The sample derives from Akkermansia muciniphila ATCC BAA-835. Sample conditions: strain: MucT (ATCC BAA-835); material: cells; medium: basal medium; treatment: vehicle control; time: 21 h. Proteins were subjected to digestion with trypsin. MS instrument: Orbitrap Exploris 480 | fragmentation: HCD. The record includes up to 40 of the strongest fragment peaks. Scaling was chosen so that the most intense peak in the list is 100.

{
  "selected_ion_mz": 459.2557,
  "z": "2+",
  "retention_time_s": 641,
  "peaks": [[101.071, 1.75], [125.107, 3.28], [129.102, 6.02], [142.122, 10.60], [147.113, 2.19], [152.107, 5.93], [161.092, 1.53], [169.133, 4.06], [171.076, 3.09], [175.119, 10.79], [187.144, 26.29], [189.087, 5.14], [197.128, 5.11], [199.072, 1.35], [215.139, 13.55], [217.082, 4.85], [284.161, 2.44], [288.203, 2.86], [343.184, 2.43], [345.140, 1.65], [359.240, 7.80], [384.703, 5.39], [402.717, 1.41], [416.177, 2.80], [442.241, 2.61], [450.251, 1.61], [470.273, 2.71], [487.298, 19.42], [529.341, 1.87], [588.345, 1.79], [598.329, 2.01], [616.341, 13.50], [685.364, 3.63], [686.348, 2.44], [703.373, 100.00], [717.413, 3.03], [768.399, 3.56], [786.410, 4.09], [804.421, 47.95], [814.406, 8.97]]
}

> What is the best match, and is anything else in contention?
LTSEQAIR (99%)

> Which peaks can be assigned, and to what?
y6 (703.373) | y7 (804.421) | a2 (187.144) | y4 (487.298) | b2 (215.139) | y5 (616.341) | y1 (175.119) | y3 (359.240) | internal TS (189.087) | b2-H2O (197.128) | internal SE (217.082) | y7-H2O (786.410) | y6-H2O (685.364) | internal TS-H2O (171.076) | y2 (288.203) | internal SEQA (416.177) | y4-NH3 (470.273) | b3-H2O (284.161) | y6-NH3 (686.348) | y6-H2O++ (343.184) | y5-H2O (598.329) | Q immonium (101.071) | internal SEQ (345.140) | prec-H2O++ (450.251) | internal TS-CO (161.092) | y7++ (402.717) | internal SE-H2O (199.072)

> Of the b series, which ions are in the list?
b2.